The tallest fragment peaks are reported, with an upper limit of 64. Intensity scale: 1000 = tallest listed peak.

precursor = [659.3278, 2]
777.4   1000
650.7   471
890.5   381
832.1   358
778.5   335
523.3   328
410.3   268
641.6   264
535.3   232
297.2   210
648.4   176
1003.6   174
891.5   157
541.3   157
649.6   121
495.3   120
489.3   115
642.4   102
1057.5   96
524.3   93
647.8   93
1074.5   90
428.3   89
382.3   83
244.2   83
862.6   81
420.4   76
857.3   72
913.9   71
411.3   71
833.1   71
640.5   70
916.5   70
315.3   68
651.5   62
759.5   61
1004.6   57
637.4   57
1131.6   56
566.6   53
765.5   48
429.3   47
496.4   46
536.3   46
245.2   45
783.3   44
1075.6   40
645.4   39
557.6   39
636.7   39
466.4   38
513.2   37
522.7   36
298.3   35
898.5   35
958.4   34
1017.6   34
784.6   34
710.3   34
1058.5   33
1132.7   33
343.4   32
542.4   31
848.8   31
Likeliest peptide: EGQLIEIDGSEK
Probability: 99%
Modifications: none
Chemical formula: C55H92N14O23
Calculated monoisotopic mass: 1316.6460 Da
Mass error: -3.7 ppm
Explained intensity: 60%
Bond coverage: 7 of 11
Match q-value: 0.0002
Fragment matches: {"b_3-H2O": 297.2, "b_3": 315.3, "b_4-H2O": 410.3, "y_4": 420.4, "b_4": 428.3, "b_5-H2O": 523.3, "y_5": 535.3, "y_5+i": 536.3, "b_5": 541.3, "b_5+i": 542.4, "y_6": 648.4, "prec-H2O^2": 650.7, "y_7-H2O": 759.5, "b_7-H2O": 765.5, "y_7": 777.4, "y_7+i": 778.5, "b_7": 783.3, "y_8": 890.5, "y_8+i": 891.5, "b_8": 898.5, "y_9": 1003.6, "y_9+i": 1004.6, "y_10": 1131.6, "y_10+i": 1132.7}

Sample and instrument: Species listed for the study: Bathymodiolus thermophilus and Bathymodiolus azoricus. Sample conditions: material: gill tissue. Peptides were generated by digestion with trypsin. Fragment m/z values are accurate only to about 0.5.